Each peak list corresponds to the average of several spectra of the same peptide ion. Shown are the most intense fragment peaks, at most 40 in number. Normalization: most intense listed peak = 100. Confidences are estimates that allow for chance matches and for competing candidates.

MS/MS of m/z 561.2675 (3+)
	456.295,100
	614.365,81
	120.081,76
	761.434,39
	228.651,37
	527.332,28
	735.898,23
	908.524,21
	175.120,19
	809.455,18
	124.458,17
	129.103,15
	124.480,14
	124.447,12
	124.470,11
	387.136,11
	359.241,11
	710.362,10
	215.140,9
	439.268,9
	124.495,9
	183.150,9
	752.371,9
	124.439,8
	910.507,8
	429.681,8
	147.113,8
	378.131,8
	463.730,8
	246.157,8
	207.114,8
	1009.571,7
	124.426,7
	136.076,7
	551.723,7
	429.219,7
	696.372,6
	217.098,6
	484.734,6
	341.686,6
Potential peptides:
1. MS(ph)HRDTLFSAPIAR: 0.65
2. MSHRDT(ph)LFSAPIAR: 0.30
Same sequence; the site is what is uncertain.
Peak labels (first sequence): 120.081 (imm(F)), 175.120 (y1), 215.140 (int(TL)), 228.651 (y4^2), 246.157 (y2), 359.241 (y3), 439.268 (y4-NH3), 456.295 (y4), 527.332 (y5), 614.365 (y6), 761.434 (y7)

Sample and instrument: The sample derives from Escherichia coli. Fragmentation method: HCD.